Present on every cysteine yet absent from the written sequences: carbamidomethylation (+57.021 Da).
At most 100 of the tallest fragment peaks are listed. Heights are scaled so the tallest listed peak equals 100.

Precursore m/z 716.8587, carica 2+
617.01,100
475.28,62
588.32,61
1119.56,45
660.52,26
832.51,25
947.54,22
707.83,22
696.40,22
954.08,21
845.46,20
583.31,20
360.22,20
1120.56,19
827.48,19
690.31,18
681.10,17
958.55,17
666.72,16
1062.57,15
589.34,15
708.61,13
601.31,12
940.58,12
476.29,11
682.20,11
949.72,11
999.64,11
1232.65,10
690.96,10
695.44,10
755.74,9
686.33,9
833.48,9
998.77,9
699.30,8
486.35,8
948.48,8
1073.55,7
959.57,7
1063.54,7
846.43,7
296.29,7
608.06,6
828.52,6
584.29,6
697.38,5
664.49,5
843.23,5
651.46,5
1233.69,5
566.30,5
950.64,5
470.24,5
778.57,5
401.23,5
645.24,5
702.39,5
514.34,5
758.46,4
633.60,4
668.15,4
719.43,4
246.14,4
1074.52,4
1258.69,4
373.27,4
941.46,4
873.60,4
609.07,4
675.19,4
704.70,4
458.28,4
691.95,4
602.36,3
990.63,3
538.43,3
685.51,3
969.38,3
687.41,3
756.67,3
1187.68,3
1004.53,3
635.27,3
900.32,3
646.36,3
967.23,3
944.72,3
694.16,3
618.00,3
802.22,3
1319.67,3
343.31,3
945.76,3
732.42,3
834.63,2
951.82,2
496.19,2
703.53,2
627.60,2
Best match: ISLGDDLMIDNAR (secure)
PTMs: none | Chemical formula: C59H101N17O22S | Monoisotopic mass: 1431.7028 Da | Error: +0.0 ppm | Bond coverage: 12 of 12 | Observed mass: 1431.703 Da | Order not shown by the fragments: none
Peak labels: y(2)+ at 246.14, y(3)+ at 360.22, y(4)+ at 475.28, y(5)+ at 588.32, y(6)+ at 719.43, y(7)+ at 832.51, y(8)+ at 947.54, y(9)+ at 1062.57, y(10)+ at 1119.56, y(11)+ at 1232.65, y(11)++ at 617.01, y(12)+ at 1319.67, y(12)++ at 660.52, b(5)+ at 486.35, b(6)+ at 601.31, b(8)+ at 845.46, b(9)+ at 958.55, b(10)+ at 1073.55, b(11)+ at 1187.68, b(12)+ at 1258.69, y(6)-NH3+ at 702.39, b(3)-H2O+ at 296.29, b(6)-H2O+ at 583.31, b(7)-H2O+ at 696.40, b(8)-H2O+ at 827.48, b(9)-H2O+ at 940.58, precursor-H2O++ at 707.83, y(4)+ M+1 at 476.29, b(6)-H2O+ M+1 at 584.29, y(5)+ M+1 at 589.34, b(6)+ M+1 at 602.36, b(7)-H2O+ M+1 at 697.38, y(6)-NH3+ M+1 at 703.53, b(8)-H2O+ M+1 at 828.52, y(7)+ M+1 at 833.48, b(8)+ M+1 at 846.43, b(9)-H2O+ M+1 at 941.46, y(8)+ M+1 at 948.48, b(9)+ M+1 at 959.57, y(9)+ M+1 at 1063.54, b(10)+ M+1 at 1074.52, y(10)+ M+1 at 1120.56, y(11)+ M+1 at 1233.69

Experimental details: Sampled organism(s): Eubacterium limosum. Digest: trypsin. Instrument | Orbitrap Fusion. Low-resolution MS/MS; allow 0.5 m/z on fragment masses.